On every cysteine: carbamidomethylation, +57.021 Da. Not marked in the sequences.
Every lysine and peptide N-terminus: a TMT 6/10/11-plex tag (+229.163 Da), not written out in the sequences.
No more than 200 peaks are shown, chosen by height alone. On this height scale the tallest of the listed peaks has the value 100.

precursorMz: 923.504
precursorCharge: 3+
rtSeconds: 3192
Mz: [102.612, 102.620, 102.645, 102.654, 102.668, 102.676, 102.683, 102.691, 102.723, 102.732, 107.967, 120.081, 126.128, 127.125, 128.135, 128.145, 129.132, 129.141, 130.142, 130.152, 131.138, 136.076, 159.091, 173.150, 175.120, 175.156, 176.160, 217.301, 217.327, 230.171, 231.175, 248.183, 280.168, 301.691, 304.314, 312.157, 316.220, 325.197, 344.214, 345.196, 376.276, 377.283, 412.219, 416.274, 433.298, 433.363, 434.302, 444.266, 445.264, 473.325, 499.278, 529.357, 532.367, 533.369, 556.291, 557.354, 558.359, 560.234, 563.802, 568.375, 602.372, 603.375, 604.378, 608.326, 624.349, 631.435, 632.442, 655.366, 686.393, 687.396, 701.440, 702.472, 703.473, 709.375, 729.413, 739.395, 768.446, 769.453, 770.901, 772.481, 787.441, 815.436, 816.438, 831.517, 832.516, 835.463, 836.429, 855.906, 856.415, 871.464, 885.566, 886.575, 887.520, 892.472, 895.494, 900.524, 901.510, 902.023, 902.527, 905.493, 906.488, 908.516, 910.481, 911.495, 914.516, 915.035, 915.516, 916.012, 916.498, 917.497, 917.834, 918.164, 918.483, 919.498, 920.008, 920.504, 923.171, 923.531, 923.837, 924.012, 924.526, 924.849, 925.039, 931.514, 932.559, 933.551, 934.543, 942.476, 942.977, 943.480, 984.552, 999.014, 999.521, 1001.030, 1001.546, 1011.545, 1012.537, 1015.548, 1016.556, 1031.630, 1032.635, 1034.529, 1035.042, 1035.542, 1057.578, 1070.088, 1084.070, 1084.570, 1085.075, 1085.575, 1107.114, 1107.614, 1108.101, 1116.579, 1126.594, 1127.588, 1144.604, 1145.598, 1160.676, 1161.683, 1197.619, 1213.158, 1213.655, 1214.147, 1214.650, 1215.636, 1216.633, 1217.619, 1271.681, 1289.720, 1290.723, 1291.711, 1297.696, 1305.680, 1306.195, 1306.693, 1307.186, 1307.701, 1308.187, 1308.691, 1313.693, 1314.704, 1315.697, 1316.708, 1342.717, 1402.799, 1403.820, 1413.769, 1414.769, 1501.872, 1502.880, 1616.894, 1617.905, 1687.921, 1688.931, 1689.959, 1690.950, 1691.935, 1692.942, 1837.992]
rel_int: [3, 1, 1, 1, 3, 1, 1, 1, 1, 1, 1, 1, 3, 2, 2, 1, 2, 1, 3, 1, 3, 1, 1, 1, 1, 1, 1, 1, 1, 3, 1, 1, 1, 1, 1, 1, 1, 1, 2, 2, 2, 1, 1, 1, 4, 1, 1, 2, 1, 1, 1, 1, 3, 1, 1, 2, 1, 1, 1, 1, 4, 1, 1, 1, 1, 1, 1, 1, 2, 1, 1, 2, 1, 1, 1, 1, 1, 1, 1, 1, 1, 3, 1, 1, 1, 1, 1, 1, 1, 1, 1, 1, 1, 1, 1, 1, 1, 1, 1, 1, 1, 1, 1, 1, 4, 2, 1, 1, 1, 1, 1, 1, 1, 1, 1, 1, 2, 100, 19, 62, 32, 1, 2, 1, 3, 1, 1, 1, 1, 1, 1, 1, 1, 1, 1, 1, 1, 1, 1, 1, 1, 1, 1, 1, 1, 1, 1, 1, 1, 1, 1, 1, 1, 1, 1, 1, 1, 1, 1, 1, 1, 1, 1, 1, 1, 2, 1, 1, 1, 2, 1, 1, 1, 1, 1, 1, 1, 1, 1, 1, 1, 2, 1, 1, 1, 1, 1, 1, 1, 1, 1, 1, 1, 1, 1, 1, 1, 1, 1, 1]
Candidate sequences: {"NPDVLYPSLNIGSFDLAVPEK with a sodium ion in place of a proton (+21.982 Da) (unlocalised)": "90%"}
Source protein: Alpha-1,3/1,6-mannosyltransferase ALG2 (Alg2, A6KJG8)
Annotated peaks: imm. F (120.081) | reporter (126.128) | reporter (127.125) | reporter (128.135) | reporter (129.132) | reporter (129.141) | reporter (130.142) | reporter (131.138) | imm. Y (136.076) | cleaved tag (230.171) | cleaved tag+i (231.175) | y3^2 (301.691) | internal PDV (312.157) | a1 (316.220) | b1 (344.214) | y1 (376.276) | y1+i (377.283) | internal PSLN (412.219) | b3 (556.291) | y3 (602.372) | y3+i (603.375) | y3+2i (604.378) | b4 (655.366) | y4 (701.440) | b5 (768.446) | b5+i (769.453) | y12^2 (770.901) | y5 (772.481) | y6 (885.566) | y6+i (886.575) | y15-H2O^2 (910.481) | parent-H2O^3 (917.497) | parent-H2O^3+i (917.834) | parent-H2O^3+2i (918.164) | y15^2 (919.498) | y15^2+i (920.008) | y15^2+2i (920.504) | b6 (931.514) | y16^2 (1001.030) | b7-NH3 (1011.545) | y17^2 (1057.578) | y18^2 (1107.114) | y18^2+i (1107.614) | y20^2 (1213.158) | y20^2+i (1213.655) | y20^2+2i (1214.147) | y20^2+3i (1214.650) | y10 (1313.693) | b10 (1342.717) | y15 (1837.992)

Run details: The sample was obtained from Rattus norvegicus. Experimental condition: material: adenohypophysis; multiplexed conditions: negative control and GnRH (gonadorelin) treated. The digest was prepared with trypsin. Spectra from Q Exactive HF, fragmentation method HCD.